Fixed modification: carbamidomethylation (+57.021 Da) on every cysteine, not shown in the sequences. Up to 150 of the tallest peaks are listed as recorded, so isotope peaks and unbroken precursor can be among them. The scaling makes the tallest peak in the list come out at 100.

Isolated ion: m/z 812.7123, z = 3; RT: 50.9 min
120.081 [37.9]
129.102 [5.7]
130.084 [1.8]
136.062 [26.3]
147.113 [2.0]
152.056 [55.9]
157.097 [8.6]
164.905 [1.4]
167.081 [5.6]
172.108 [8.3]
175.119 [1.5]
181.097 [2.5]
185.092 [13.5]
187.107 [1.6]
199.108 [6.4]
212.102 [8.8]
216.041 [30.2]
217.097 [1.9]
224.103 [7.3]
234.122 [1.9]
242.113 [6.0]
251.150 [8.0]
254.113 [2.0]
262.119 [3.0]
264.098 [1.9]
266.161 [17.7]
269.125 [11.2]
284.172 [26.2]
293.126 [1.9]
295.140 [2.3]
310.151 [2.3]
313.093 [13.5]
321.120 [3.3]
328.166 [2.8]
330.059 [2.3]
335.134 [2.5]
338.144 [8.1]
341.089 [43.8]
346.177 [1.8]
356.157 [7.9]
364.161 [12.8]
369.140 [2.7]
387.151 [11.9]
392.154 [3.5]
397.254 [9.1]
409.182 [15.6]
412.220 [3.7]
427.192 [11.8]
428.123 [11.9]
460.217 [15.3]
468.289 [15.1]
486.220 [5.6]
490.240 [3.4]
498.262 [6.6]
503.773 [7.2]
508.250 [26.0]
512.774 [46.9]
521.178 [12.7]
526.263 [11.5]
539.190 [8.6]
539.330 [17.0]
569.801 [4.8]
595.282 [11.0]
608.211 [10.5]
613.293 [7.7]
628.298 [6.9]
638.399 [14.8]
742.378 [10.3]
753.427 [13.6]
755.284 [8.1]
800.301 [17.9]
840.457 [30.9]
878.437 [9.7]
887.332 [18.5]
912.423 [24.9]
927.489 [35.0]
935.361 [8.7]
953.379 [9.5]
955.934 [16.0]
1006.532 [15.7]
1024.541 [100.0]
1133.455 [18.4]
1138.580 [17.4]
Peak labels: {"147.113": "y1 +K", "284.172": "y2 +H", "397.254": "y3 +L", "468.289": "y4 +A", "539.330": "y5 +A", "638.399": "y6 +V", "753.427": "y7 +D", "840.457": "y8 +S", "927.489": "y9 +S", "1024.541": "y10 +P", "512.774": "y10(2+)", "1138.580": "y11 +N", "569.801": "y11(2+)", "742.378": "y14(2+) +PTF", "912.423": "y16(2+) +PY[Phospho]", "955.934": "y17(2+) +S", "212.102": "b3 +GGP", "269.125": "b4 +G", "356.157": "b5 +S", "427.192": "b6 +A", "526.263": "b7 +V", "613.293": "b8 +S", "953.379": "b10 +PY[Phospho]", "129.102": "y1-18", "130.084": "y1-17", "266.161": "y2-18", "412.220": "y8-17(2+)", "1006.532": "y10-18", "503.773": "y10-18(2+)", "338.144": "b5-18", "409.182": "b6-18", "508.250": "b7-18", "595.282": "b8-18", "935.361": "b10-18", "1133.455": "b12-18", "157.097": "internal SP-28", "167.081": "internal SP-18", "181.097": "internal PT-18", "185.092": "internal SP", "187.107": "internal VS", "199.108": "internal PT", "224.103": "internal PGS-18", "234.122": "internal FN-28", "242.113": "internal PGS", "251.150": "internal LH", "262.119": "internal FN", "313.093": "internal PY[Phospho]-28", "328.166": "internal PTF-18", "341.089": "internal PY[Phospho]", "346.177": "internal PTF", "387.151": "internal PSSD", "428.123": "internal SPY[Phospho]", "460.217": "internal PTFN", "486.220": "internal PSSDV", "539.190": "internal PY[Phospho]PT", "800.301": "internal PY[Phospho]PTFN", "120.081": "imm. F", "216.041": "imm. Y(ph)"}
Candidate sequences: {"GGPGSAVSPY[Phospho]PTFNPSSDVAALHK": 0.99}
Chemical formula: C105H159N28O37P | Bonds covered: 18 of 23 | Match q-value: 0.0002 | Protein: Annexin A1 (ANXA1, P04083) | Position in protein: 30-53 | Neutral mass: 2435.115 Da | Residues whose order the peaks leave open: G1-P3, P9-Y10, P11-F13

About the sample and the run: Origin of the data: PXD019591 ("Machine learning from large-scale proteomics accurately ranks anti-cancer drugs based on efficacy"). The sample was taken from Homo sapiens. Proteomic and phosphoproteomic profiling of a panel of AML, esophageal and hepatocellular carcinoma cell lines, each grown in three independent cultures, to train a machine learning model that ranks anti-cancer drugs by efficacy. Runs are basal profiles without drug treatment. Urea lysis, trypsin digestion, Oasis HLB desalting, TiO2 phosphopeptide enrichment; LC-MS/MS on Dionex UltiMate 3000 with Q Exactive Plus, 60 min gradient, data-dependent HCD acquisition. Recorded for this sample: material: cancer cell line. Digestion: trypsin. The instrument in this experiment was Q Exactive Plus.